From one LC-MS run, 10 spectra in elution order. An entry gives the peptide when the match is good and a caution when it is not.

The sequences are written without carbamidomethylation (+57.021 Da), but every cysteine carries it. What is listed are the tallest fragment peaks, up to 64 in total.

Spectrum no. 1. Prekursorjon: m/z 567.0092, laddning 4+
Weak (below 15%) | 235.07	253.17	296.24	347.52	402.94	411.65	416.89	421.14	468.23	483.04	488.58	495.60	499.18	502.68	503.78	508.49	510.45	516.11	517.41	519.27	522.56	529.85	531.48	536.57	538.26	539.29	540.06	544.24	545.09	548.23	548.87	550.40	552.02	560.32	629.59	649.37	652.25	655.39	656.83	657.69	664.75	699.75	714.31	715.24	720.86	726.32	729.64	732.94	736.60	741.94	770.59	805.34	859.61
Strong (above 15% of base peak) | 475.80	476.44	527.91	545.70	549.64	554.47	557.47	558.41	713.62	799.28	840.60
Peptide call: APK[Label:13C(6)]PDGPGGGPGGSHMGGNYGDDR[Label:13C(6)]
Probability correct: 99%
Other possibilities: n/a
Peak labels:
mz,ion
713.62,y14^2
545.70,b19^3
554.47,b6-H2O
799.28,y17^2
840.60,b10
741.94,y15^2
468.23,y4
770.59,y16^2
859.61,y8
629.59,b15-H2O^2
296.24,y2

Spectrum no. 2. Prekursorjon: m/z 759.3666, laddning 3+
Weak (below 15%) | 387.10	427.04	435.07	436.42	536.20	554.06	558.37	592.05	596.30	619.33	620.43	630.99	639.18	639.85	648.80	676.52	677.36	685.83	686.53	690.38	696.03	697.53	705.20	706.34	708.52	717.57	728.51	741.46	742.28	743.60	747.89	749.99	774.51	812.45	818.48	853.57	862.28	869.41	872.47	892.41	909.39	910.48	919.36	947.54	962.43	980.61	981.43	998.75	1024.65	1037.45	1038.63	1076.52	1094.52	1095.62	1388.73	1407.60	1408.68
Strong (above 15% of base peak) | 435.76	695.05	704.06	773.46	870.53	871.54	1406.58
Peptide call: GGGGPGGGGPGGGSAGGPSQPPGGGGPGIR[Label:13C(6)]
Probability correct: 90%
Other possibilities: n/a
Peak labels:
mz,ion
870.53,y10
435.76,y10^2
871.54,y10 iso1
695.05,b20-H2O^2
1406.58,b20
773.46,y9
704.06,b20^2
1407.60,b20 iso1
980.61,y11-H2O
676.52,y8
592.05,y13^2
1094.52,b17
648.80,y15^2
909.39,b14
596.30,b18^2
536.20,b9-H2O
1037.45,b16
1024.65,y26^2
774.51,y9 iso1
677.36,y8 iso1
981.43,y11-H2O iso1
1076.52,b17-H2O
962.43,b15-H2O
619.33,y7
1038.63,b16 iso1
947.54,y24^2
690.38,b11-H2O
1095.62,b17 iso1

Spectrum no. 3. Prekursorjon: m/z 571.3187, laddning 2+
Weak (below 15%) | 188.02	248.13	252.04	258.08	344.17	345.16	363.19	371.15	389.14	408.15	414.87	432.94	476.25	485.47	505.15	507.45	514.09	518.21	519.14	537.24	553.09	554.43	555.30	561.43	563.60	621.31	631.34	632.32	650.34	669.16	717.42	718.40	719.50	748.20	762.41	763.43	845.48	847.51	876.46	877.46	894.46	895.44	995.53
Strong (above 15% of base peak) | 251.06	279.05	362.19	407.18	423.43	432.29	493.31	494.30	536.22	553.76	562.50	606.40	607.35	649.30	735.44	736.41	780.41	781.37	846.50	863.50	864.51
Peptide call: FMKFSRVAR
Probability correct: 55%
Other possibilities: anything else (prob. 45%)
Peak labels:
mz,ion
735.44,y6
562.50,p-H2O^2
863.50,y7
432.29,y7^2
251.06,a2
780.41,b6-NH3
736.41,y6 iso1
536.22,b4-H2O
864.51,y7 iso1
279.05,b2
781.37,b6-NH3 iso1
846.50,y7-NH3
407.18,b3
389.14,b3-H2O
345.16,y3
554.43,b4
847.51,y7-NH3 iso1
717.42,y6-H2O
845.48,y7-H2O
408.15,b3 iso1

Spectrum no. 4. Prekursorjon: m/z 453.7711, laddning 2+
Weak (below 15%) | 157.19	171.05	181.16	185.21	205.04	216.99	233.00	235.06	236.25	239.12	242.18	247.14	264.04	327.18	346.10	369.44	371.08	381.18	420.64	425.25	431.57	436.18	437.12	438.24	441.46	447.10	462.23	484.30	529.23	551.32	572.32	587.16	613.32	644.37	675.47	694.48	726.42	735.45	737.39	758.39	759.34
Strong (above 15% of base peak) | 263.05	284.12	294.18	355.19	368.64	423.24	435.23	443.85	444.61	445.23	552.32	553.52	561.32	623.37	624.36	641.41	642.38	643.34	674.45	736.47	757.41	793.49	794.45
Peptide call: IGLAEEIR[Label:13C(6)]
Probability correct: 99%
Other possibilities: n/a
Peak labels:
mz,ion
623.37,y5
552.32,y4
793.49,y7
368.64,y6^2
736.47,y6
423.24,y3
624.36,y5 iso1
794.45,y7 iso1
284.12,b3
294.18,y2
355.19,b4
171.05,b2
327.18,a4
737.39,y6 iso1
613.32,b6
181.16,y1
726.42,b7
484.30,b5

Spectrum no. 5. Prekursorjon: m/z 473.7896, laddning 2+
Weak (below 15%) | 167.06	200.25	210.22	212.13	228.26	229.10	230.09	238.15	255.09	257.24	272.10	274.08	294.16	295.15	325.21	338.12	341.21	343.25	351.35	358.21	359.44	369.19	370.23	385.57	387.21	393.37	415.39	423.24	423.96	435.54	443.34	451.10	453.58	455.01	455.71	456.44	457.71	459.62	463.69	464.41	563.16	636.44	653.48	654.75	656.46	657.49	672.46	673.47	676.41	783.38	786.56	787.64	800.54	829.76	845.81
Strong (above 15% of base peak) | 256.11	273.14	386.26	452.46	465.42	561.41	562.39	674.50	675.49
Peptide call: TK[Carbamyl]IPAVFK
Probability correct: 90%
Other possibilities: n/a
Peak labels:
mz,ion
674.50,y6
561.41,y5
675.49,y6 iso1
273.14,b2
386.26,b3
562.39,y5 iso1
256.11,b2-NH3
369.19,b3-NH3
387.21,b3 iso1
464.41,y4
294.16,y2
423.24,y7^2
653.48,b6
393.37,y3
800.54,b7
370.23,b3-NH3 iso1

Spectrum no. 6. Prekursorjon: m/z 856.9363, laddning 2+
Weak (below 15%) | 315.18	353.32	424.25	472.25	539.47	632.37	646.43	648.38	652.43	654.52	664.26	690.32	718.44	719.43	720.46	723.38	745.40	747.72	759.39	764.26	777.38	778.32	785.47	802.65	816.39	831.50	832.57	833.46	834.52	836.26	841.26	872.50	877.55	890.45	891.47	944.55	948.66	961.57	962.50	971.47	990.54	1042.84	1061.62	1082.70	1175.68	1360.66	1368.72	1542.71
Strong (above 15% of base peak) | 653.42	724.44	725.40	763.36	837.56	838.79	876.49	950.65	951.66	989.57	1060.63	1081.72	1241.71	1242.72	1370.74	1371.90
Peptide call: VSGVECMIIANDATVK[Label:13C(6)]
Probability correct: 99%
Other possibilities: n/a
Peak labels:
mz,ion
837.56,y8
724.44,y7
653.42,y6
950.65,y9
1241.71,y11
989.57,b9
1370.74,y12
1081.72,y10
725.40,y7 iso1
763.36,b7
1242.72,y11 iso1
876.49,b8
951.66,y9 iso1
1060.63,b10
1371.90,y12 iso1
990.54,b9 iso1
654.52,y6 iso1
1082.70,y10 iso1
1061.62,b10 iso1
961.57,a9
472.25,b5
745.40,b7-H2O
539.47,y5
971.47,b9-H2O
877.55,b8 iso1
632.37,b6
424.25,y4
315.18,a4
1360.66,b13
1542.71,b15-H2O
764.26,b7 iso1
353.32,y3

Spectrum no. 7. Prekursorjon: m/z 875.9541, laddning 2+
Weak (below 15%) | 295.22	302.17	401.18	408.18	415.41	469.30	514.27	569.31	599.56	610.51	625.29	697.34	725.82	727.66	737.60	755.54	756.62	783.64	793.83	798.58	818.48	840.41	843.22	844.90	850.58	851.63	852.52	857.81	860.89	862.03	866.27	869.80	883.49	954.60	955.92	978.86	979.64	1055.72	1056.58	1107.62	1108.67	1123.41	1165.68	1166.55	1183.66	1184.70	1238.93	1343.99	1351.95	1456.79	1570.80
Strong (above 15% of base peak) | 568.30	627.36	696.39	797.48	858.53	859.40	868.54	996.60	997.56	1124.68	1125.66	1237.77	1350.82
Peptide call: WDVLIQQATQCLNR[Label:13C(6)]
Probability correct: 99%
Other possibilities: n/a
Peak labels:
mz,ion
1124.68,y9
996.60,y8
568.30,y4
797.48,y6
1237.77,y10
1125.66,y9 iso1
868.54,y7
696.39,y5
997.56,y8 iso1
1350.82,y11
627.36,b5
954.60,b8
1238.93,y10 iso1
1107.62,y9-NH3
1183.66,b10
401.18,b3
569.31,y4 iso1
514.27,b4
755.54,b6
798.58,y6 iso1
1570.80,b13
599.56,a5
1351.95,y11 iso1
725.82,y12^2
1165.68,b10-H2O
1184.70,b10 iso1
850.58,y7-H2O
1456.79,b12
302.17,b2
1055.72,b9
697.34,y5 iso1
1166.55,b10-H2O iso1
1108.67,y9-NH3 iso1
883.49,b7
295.22,y2
737.60,b6-H2O

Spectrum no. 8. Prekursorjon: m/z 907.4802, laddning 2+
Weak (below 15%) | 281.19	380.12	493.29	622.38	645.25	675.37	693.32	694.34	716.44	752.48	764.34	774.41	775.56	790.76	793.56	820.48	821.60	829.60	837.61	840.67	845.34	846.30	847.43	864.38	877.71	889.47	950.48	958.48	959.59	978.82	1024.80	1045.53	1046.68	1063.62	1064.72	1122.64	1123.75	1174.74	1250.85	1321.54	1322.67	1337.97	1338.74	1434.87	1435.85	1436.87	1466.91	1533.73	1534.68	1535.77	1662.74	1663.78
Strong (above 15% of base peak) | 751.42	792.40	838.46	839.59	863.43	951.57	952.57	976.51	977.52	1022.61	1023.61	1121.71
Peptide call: AYLESEVAISEELVQK[Label:13C(6)]
Probability correct: 99%
Other possibilities: n/a
Peak labels:
mz,ion
838.46,y7
1022.61,y9
951.57,y8
839.59,y7 iso1
976.51,b9
863.43,b8
1023.61,y9 iso1
1121.71,y10
751.42,y6
952.57,y8 iso1
977.52,b9 iso1
792.40,b7
864.38,b8 iso1
1533.73,b14
958.48,b9-H2O
1434.87,b13
622.38,y5
380.12,y3
493.29,y4
774.41,b7-H2O
1122.64,y10 iso1
1435.85,b13 iso1
1534.68,b14 iso1
1321.54,b12
752.48,y6 iso1
845.34,b8-H2O
1063.62,b10
693.32,b6
1250.85,y11
1322.67,b12 iso1
820.48,y7-H2O
846.30,b8-H2O iso1
775.56,b7-H2O iso1
793.56,b7 iso1
959.59,b9-H2O iso1
764.34,a7
1466.91,y13
1045.53,b10-H2O
675.37,b6-H2O
1046.68,b10-H2O iso1
281.19,y2
694.34,b6 iso1
1064.72,b10 iso1

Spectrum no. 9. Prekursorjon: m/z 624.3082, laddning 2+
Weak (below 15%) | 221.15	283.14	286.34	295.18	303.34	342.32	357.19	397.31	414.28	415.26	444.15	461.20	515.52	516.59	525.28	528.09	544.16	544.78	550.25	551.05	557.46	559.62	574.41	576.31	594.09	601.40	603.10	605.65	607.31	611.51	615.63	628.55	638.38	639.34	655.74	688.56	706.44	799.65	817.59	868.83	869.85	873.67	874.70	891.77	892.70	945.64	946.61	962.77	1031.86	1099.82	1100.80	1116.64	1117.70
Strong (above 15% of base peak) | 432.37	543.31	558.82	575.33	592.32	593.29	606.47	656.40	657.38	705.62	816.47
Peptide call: LDQWLCEK[Carbamyl]L
Probability correct: 90%
Other possibilities: n/a
Peak labels:
mz,ion
592.32,y4
656.40,b5
816.47,b6
558.82,b8^2 or y8-H2O^2
575.33,y4-NH3
657.38,b5 iso1
593.29,y4 iso1
543.31,b4
432.37,y3
705.62,y5
639.34,b5-NH3
817.59,b6 iso1
945.64,b7
891.77,y6
706.44,y5 iso1
544.16,b4 iso1
574.41,y4-H2O
638.38,b5-H2O
946.61,b7 iso1
357.19,b3
414.28,y3-H2O
873.67,y6-H2O
286.34,y2-NH3
576.31,y4-NH3 iso1
303.34,y2
892.70,y6 iso1
525.28,b4-H2O
874.70,y6-H2O iso1

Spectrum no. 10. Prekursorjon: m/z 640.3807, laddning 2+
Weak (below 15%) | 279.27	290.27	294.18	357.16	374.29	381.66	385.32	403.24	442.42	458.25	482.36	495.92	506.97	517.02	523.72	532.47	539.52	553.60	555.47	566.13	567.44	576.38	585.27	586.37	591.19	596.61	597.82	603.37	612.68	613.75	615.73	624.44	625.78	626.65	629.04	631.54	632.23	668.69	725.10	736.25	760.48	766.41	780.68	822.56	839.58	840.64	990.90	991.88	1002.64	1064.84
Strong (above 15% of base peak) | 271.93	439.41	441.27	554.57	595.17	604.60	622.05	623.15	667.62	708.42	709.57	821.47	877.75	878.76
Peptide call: ECLPLIIFLR[Label:13C(6)]
Probability correct: 99%
Other possibilities: n/a
Peak labels:
mz,ion
877.75,y7
554.57,y4
441.27,y3
439.41,y7^2
878.76,y7 iso1
667.62,y5
442.42,y3 iso1
290.27,b2
631.54,p-H2O^2
555.47,y4 iso1
990.90,y8
385.32,b3-H2O
482.36,b4-H2O
403.24,b3
991.88,y8 iso1
668.69,y5 iso1
780.68,y6
839.58,b7

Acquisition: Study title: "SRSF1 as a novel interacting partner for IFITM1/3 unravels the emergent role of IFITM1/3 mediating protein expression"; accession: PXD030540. Sampled organism(s): Homo sapiens. Experimental condition: strain: SiHa; material: cell lysate streptavidin pull-down eluate; time: 24 h after transfection; extract: streptavidin affinity purification; silac mix: SBP-IFITM1 pull-down vs SBP-empty vector pull-down. The protease used was trypsin. Fragment spectra were generated by CID and measured on LTQ Orbitrap Elite. Expect fragment mass errors of up to 0.5 m/z.